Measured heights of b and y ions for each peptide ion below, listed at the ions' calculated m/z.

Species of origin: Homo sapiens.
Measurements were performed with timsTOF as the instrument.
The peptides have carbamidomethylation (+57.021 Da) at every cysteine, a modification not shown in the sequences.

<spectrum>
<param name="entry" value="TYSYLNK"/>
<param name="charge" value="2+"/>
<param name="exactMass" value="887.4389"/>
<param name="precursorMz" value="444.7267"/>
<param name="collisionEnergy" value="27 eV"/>
<masses>261.1557 265.1183 352.1503 374.2398 537.3031 624.3351 742.3406 787.3985</masses>
<heights>8 5 5 6 13 100 5 23</heights>
<ion>"y2" "b2" "b3" "y3" "y4" "y5" "b6" "y6"</ion>
</spectrum>

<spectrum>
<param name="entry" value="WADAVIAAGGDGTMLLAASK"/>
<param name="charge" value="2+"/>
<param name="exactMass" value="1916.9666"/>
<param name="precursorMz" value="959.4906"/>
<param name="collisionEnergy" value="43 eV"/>
<masses>305.1819 376.2191 444.1878 489.3031 543.2562 602.3872 656.3402 727.3774 798.4145 855.4359 912.4574 1063.5452 1120.5667 1191.6038 1262.6409 1474.7933 1542.7621</masses>
<heights>100 79 73 64 56 56 88 63 41 46 35 94 69 81 82 41 44</heights>
<ion>"y3" "y4" "b4" "y5" "b5" "y6" "b6" "b7" "b8" "b9" "b10" "y11" "y12" "y13" "y14" "y16" "b16"</ion>
</spectrum>

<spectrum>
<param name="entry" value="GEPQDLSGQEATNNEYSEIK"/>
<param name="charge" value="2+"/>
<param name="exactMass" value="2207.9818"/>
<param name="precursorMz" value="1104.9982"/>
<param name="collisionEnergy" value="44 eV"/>
<masses>639.3348 640.2937 727.3257 768.3774 784.3472 996.4633 1041.4484 1097.5110 1213.5331 1297.5907 1327.5760 1570.6616</masses>
<heights>74 100 70 34 72 30 40 56 64 42 37 36</heights>
<ion>"y5" "b6" "b7" "y6" "b8" "y8" "b10" "y9" "b12" "y11" "b13" "b15"</ion>
</spectrum>

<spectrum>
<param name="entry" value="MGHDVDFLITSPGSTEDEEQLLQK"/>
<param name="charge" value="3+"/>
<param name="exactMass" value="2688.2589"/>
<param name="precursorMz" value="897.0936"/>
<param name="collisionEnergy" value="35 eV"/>
<masses>275.1714 388.2554 458.2051 501.3395 514.7471 540.2235 565.2710 566.2800 608.7870 629.3981 655.2504 657.3134 660.3199 685.8241 737.3570 758.4407 780.8730 802.3188 831.3969 844.3853 887.4833 887.9389 915.4029 1002.5102 1028.4869 1094.9706 1129.5347 1131.5529 1208.0547 1216.5667 1232.6005 1319.6326 1376.6539 1457.6730 1473.7068 1560.7388 1661.7865</masses>
<heights>22 34 46 27 23 43 45 28 39 41 14 45 36 42 100 20 33 22 37 41 12 30 19 24 27 25 17 15 35 9 16 26 17 20 18 22 12</heights>
<ion>"y2" "y3" "b8 2+" "y4" "b9 2+" "b5" "b10 2+" "y9 2+" "b11 2+" "y5" "b6" "b12 2+" "y11 2+" "b13 2+" "y13 2+" "y6" "y14 2+" "b7" "y15 2+" "b16 2+" "y7" "y16 2+" "b8" "y8" "b9" "b20 2+" "b10" "y9" "b22 2+" "b11" "y10" "y11" "y12" "b14" "y13" "y14" "y15"</ion>
</spectrum>

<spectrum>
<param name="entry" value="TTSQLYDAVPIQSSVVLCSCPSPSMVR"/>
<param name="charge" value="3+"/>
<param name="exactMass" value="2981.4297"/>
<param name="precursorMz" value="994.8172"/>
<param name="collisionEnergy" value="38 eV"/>
<masses>274.1874 290.1347 387.2024 492.2599 531.2773 589.3126 590.7490 647.2911 676.3447 694.3406 696.8253 773.3975 809.3676 880.4047 933.4281 979.4731 1002.4892 1020.4601 1087.5420 1180.4907 1189.6100 1226.5870 1293.5748 1347.1584 1392.6432</masses>
<heights>100 65 64 31 58 87 58 68 46 55 46 81 43 48 24 42 77 26 28 18 39 41 29 36 17</heights>
<ion>"y2" "b3" "y7 2+" "y4" "b5" "y5" "y10 2+" "y11 2+" "y6" "b6" "y12 2+" "y7" "b7" "b8" "y8" "b9" "y18 2+" "y9" "y20 2+" "y10" "b11" "y22 2+" "y11" "y24 2+" "y12"</ion>
</spectrum>

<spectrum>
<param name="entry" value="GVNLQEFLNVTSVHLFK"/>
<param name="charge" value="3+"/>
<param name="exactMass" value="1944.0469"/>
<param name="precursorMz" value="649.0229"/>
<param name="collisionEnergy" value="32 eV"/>
<masses>271.1401 272.6657 294.1812 322.2000 365.7159 384.2242 407.2653 416.2398 465.7740 512.2827 522.7955 544.3242 579.3375 641.3253 643.3926 652.8717 717.3930 730.4246 769.9017 781.4223 788.3937 826.4437 831.4723 837.9643 894.9858 901.4778 930.5407 1015.5208 1044.5836 1114.5891 1157.6677 1304.7361 1433.7787 1561.8373</masses>
<heights>29 12 14 8 8 6 7 22 11 23 10 24 18 16 16 7 9 54 10 33 8 4 100 27 15 5 11 2 69 4 10 16 7 6</heights>
<ion>"b3" "y4 2+" "y2" "y5 2+" "y6 2+" "b4" "y3" "y7 2+" "y8 2+" "b5" "y9 2+" "y4" "y10 2+" "b6" "y5" "y11 2+" "y12 2+" "y6" "b14 2+" "y13 2+" "b7" "b15 2+" "y7" "y14 2+" "y15 2+" "b8" "y8" "b9" "y9" "b10" "y10" "y11" "y12" "y13"</ion>
</spectrum>

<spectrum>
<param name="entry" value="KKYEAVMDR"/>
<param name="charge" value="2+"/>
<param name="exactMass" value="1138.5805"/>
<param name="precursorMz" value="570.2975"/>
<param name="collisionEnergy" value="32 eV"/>
<masses>257.1972 420.2605 421.1864 520.2548 549.3031 591.2919 620.3402 719.4086 720.3345 850.4492 883.3978 965.4761 1011.4928</masses>
<heights>58 62 47 67 69 60 27 93 100 37 72 34 70</heights>
<ion>"b2" "b3" "y3" "y4" "b4" "y5" "b5" "b6" "y6" "b7" "y7" "b8" "y8"</ion>
</spectrum>

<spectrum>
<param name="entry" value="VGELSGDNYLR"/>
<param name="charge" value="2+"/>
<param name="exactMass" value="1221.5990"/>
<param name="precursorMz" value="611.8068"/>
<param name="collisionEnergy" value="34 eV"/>
<masses>286.1397 543.2773 565.3093 680.3362 737.3577 824.3897 935.4105 937.4738 1066.5164 1123.5378</masses>
<heights>56 42 42 12 100 62 13 21 13 22</heights>
<ion>"b3" "b6" "y4" "y5" "y6" "y7" "b9" "y8" "y9" "y10"</ion>
</spectrum>

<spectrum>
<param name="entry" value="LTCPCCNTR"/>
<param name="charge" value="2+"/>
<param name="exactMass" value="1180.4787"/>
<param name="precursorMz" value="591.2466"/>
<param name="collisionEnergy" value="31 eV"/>
<masses>375.1697 550.2402 710.2709 807.3236 967.3542 1068.4020</masses>
<heights>75 75 34 100 45 33</heights>
<ion>"b3" "y4" "y5" "y6" "y7" "y8"</ion>
</spectrum>

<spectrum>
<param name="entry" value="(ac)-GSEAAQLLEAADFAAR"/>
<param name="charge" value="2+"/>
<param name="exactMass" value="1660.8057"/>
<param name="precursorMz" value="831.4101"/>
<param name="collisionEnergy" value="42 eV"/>
<masses>246.1561 316.1139 317.1932 387.1510 458.1881 464.2616 579.2885 586.2467 650.3256 699.3308 721.3628 812.4149 850.4053 941.4575 963.4894 1012.4946 1076.5735 1204.6321 1275.6692 1346.7063</masses>
<heights>19 38 18 100 59 11 14 27 21 37 58 19 22 31 42 11 15 17 6 14</heights>
<ion>"y2" "b3" "y3" "b4" "b5" "y4" "y5" "b6" "y6" "b7" "y7" "b8" "y8" "b9" "y9" "b10" "y10" "y11" "y12" "y13"</ion>
</spectrum>

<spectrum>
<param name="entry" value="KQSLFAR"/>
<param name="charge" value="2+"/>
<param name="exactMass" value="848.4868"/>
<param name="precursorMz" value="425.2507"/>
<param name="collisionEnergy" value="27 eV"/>
<masses>246.1561 344.1928 393.2245 457.2769 506.3085 593.3406 675.3824 721.3992</masses>
<heights>28 15 41 19 18 100 11 42</heights>
<ion>"y2" "b3" "y3" "b4" "y4" "y5" "b6" "y6"</ion>
</spectrum>